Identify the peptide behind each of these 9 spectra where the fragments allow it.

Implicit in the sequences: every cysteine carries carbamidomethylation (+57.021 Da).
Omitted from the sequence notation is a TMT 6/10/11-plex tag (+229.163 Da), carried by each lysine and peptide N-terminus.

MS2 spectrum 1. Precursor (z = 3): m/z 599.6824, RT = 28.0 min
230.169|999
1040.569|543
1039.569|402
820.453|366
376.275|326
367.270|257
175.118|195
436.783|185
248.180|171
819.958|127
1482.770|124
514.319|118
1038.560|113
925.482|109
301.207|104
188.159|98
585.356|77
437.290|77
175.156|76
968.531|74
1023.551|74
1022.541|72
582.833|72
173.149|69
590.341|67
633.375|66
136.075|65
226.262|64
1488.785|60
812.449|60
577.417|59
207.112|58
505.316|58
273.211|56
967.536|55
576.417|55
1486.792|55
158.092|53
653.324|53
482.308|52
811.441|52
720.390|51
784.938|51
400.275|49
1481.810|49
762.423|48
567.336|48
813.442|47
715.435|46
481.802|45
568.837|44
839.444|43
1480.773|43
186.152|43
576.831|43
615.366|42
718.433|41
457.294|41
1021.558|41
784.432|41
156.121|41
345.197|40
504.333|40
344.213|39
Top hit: AVKDYEQEK, secure, 99%
Chemical formula: C72[13C]12H136N15[15N]3O24
Bonds covered: 7 of 8
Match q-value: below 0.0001
Protein: Integrator complex subunit 13 (INTS13, Q9NVM9)
Peak annotations:
376.275,y1
505.316,y2
633.375,y3
762.423,y4
925.482,y5
301.207,b1
400.275,b2
436.783,b4^2
582.833,b6^2
615.366,y3-H2O
273.211,a1
136.075,Y immonium
230.169,whole tag

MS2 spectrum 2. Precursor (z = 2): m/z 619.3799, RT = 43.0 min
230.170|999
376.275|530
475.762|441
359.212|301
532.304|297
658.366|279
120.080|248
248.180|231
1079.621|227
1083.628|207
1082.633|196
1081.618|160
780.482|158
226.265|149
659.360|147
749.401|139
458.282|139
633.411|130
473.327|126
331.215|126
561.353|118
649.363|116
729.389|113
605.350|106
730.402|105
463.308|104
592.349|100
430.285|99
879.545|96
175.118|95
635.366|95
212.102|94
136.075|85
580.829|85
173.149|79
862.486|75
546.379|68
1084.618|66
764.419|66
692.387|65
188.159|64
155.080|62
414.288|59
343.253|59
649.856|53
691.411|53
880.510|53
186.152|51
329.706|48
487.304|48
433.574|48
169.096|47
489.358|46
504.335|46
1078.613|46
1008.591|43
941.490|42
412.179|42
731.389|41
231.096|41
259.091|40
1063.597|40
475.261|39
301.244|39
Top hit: EVFSGIK, secure, 99%
Chemical formula: C52[13C]8H98N10[15N]2O15
Bonds covered: 6 of 6
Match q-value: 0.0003
Protein: DNA ligase 4 (LIG4, P49917)
Peak annotations:
376.275,y1
489.358,y2
546.379,y3
633.411,y4
780.482,y5
879.545,y6
359.212,b1
458.282,b2
605.350,b3
692.387,b4
749.401,b5
862.486,b6
731.389,b5-H2O
331.215,a1
430.285,a2
120.080,F immonium
230.170,whole tag

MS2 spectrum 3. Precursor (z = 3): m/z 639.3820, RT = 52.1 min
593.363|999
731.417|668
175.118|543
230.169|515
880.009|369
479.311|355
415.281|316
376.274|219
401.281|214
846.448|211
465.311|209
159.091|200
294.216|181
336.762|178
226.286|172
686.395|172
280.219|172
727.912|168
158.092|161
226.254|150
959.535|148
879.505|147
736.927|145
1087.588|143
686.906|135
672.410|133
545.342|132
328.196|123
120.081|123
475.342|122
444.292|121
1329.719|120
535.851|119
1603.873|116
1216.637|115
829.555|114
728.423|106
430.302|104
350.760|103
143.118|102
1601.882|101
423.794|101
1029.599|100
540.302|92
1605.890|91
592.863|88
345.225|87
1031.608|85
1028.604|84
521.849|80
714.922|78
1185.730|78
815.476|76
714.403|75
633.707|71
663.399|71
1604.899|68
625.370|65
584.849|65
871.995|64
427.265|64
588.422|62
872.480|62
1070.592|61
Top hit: KLEQLDWTVGLR, secure, 99%
Chemical formula: C82[13C]8H148N20[15N]2O23
Bonds covered: 10 of 11
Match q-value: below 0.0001
Protein: Gem-associated protein 4 (GEMIN4, P57678)
Peak annotations:
175.118,y1
345.225,y3
444.292,y4
545.342,y5
731.417,y6
846.448,y7
959.535,y8
1087.588,y9
1216.637,y10
1329.719,y11
294.216,b1^2
350.760,b2^2
829.555,b3
415.281,b3^2
479.311,b4^2
535.851,b5^2
1185.730,b6
593.363,b6^2
686.395,b7^2
736.927,b8^2
158.092,y1-NH3
328.196,y3-NH3
427.265,y4-NH3
714.403,y6-NH3
584.849,b6-NH3^2
727.912,b8-H2O^2
728.423,b8-NH3^2
633.707,precursor-NH3^3
159.091,W immonium
230.169,whole tag

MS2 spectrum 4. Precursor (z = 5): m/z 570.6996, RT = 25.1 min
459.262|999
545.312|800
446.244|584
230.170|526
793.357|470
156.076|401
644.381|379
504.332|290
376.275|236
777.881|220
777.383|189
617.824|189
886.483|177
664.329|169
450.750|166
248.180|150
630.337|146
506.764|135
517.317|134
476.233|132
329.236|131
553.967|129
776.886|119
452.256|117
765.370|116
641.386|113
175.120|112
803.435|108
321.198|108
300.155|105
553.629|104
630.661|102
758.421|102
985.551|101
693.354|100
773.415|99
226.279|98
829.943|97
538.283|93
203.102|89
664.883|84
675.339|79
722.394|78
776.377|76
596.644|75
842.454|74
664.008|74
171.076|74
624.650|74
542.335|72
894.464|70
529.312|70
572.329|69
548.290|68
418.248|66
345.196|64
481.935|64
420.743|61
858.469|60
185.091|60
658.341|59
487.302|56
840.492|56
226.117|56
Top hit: SEVVESTTESQDKENSHQK, secure, 99%
Chemical formula: C110[13C]12H200N29[15N]3O45
Bonds covered: 14 of 18
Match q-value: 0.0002
Protein: Telomere-associated protein RIF1 (RIF1, Q5UIP0)
Peak annotations:
376.275,y1
504.332,y2
641.386,y3
321.198,y3^2
842.454,y5
664.883,y7^2
722.394,y8^2
481.935,y8^3
829.943,y10^2
553.629,y10^3
894.464,y11^2
596.644,y11^3
630.337,y12^3
664.008,y13^3
446.244,b2
545.312,b3
644.381,b4
773.415,b5
487.302,y2-NH3
418.248,a2
517.317,a3
230.170,whole tag
553.967,y10^3 iso1

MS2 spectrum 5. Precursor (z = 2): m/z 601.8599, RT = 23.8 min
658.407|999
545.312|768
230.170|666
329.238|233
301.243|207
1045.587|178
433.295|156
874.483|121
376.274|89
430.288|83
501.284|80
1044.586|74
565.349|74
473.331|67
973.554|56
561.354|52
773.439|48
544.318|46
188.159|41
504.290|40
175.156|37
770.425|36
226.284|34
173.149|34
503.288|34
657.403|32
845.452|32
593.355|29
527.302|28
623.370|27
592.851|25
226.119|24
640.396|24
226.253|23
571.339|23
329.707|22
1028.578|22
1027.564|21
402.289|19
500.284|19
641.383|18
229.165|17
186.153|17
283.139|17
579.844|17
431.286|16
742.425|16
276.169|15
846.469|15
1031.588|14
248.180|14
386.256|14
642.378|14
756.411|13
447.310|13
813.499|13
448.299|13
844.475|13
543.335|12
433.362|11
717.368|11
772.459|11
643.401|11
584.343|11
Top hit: VTDPQGK, secure, 99%
Chemical formula: C47[13C]8H93N11[15N]2O16
Bonds covered: 6 of 6
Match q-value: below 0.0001
Protein: General transcription and DNA repair factor IIH helicase/translocase subunit XPB (ERCC3, P19447)
Peak annotations:
376.274,y1
433.295,y2
561.354,y3
658.407,y4
329.707,y4^2
773.439,y5
874.483,y6
329.238,b1
430.288,b2
545.312,b3
770.425,b5
640.396,y4-H2O
641.383,y4-NH3
756.411,y5-NH3
527.302,b3-H2O
301.243,a1
402.289,a2
742.425,a5
592.851,precursor-H2O^2
226.119,internal PQ
283.139,internal PQG
230.170,whole tag
593.355,precursor-H2O^2 iso1

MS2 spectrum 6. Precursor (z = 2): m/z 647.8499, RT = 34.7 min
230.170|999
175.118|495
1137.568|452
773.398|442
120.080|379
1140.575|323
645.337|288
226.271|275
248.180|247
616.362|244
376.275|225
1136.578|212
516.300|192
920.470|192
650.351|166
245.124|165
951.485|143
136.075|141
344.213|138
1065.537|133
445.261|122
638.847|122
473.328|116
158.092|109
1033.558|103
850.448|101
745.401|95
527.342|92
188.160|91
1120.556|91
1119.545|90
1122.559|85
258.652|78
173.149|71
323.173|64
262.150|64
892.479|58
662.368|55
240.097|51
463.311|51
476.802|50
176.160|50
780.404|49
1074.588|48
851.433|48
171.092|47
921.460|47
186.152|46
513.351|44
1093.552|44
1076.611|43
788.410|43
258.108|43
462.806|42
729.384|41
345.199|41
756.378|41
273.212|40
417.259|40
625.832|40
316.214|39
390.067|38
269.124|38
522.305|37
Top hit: NTAEQFLSR, secure, 99%
Chemical formula: C53[13C]4H92N15[15N]O18
Bonds covered: 8 of 8
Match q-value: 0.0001
Protein: DNA polymerase alpha catalytic subunit (POLA1, P09884)
Peak annotations:
175.118,y1
262.150,y2
522.305,y4
650.351,y5
850.448,y7
951.485,y8
344.213,b1
445.261,b2
516.300,b3
645.337,b4
773.398,b5
920.470,b6
1033.558,b7
158.092,y1-NH3
245.124,y2-NH3
756.378,b5-NH3
316.214,a1
417.259,a2
745.401,a5
638.847,precursor-H2O^2
120.080,F immonium
230.170,whole tag

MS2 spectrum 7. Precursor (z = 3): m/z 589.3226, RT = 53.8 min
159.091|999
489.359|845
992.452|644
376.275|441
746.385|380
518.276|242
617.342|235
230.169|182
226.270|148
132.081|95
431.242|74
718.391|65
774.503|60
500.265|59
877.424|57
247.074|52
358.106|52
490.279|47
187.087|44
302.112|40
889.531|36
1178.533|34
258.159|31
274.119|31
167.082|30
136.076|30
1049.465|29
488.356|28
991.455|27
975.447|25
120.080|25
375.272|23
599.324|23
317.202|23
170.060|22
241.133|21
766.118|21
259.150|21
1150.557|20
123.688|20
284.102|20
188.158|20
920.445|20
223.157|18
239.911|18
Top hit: SNSVEMDWVLK, secure, 99%
Chemical formula: C73[13C]8H130N16[15N]2O23S
Bonds covered: 10 of 10
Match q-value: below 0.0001
Protein: Heterogeneous nuclear ribonucleoprotein H2 (HNRNPH2, P55795)
Peak annotations:
376.275,y1
489.359,y2
774.503,y4
889.531,y5
317.202,b1
431.242,b2
518.276,b3
617.342,b4
746.385,b5
877.424,b6
992.452,b7
1178.533,b8
500.265,b3-H2O
490.279,a3
718.391,a5
247.074,internal MD
274.119,internal DW-CO
302.112,internal DW
159.091,W immonium
230.169,whole tag

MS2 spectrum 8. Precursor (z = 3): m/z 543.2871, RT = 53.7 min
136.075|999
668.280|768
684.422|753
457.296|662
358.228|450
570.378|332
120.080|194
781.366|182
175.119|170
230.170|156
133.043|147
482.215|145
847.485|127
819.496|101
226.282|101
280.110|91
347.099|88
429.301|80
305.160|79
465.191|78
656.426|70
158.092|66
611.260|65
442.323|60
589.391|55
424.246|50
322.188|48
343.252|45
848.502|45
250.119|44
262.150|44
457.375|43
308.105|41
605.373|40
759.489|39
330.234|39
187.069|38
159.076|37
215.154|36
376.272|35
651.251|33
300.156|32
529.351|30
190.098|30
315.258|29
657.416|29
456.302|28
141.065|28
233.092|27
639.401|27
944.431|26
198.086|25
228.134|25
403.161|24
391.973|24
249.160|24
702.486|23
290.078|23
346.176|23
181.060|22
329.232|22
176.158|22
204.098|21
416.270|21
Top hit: QVLNYLGECFR, secure, 99%
Chemical formula: C70[13C]4H115N18[15N]O20S
Bonds covered: 10 of 10
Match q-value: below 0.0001
Protein: DNA-directed RNA polymerase I subunit RPA2 (POLR1B, Q9H9Y6)
Peak annotations:
175.119,y1
322.188,y2
482.215,y3
611.260,y4
668.280,y5
781.366,y6
944.431,y7
358.228,b1
457.296,b2
570.378,b3
684.422,b4
847.485,b5
158.092,y1-NH3
305.160,y2-NH3
465.191,y3-NH3
651.251,y5-NH3
330.234,a1
429.301,a2
656.426,a4
819.496,a5
159.076,internal GE-CO
187.069,internal GE
228.134,internal LN
280.110,internal CF-CO
290.078,internal EC
300.156,internal LGE
308.105,internal CF
347.099,internal GEC
120.080,F immonium
133.043,C(cam) immonium
136.075,Y immonium
230.170,whole tag

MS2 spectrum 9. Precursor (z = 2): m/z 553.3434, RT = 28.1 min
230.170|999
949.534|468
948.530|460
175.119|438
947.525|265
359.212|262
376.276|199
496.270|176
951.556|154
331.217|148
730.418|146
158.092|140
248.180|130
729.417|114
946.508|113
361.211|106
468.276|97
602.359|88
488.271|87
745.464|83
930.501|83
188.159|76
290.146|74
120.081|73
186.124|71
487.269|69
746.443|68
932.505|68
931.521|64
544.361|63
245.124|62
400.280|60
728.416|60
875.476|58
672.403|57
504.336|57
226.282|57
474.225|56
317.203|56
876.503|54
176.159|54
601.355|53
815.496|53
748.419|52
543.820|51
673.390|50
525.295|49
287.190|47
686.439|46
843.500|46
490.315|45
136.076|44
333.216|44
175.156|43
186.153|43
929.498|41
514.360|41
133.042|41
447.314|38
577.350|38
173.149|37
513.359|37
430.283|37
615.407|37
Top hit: MAAVAGK, uncertain, 45%
Peak annotations:
376.276,y1
504.336,y3
361.211,b1
602.359,b4
673.390,b5
730.418,b6
333.216,a1
230.170,whole tag

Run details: The analysed material came from Homo sapiens. Sample conditions: strain: SaOS-2; material: osteosarcoma cells; tmt mix: MST4 overexpression and empty vector control, three replicates each. For digestion, trypsin was used. Data were collected with HCD fragmentation on Orbitrap Fusion.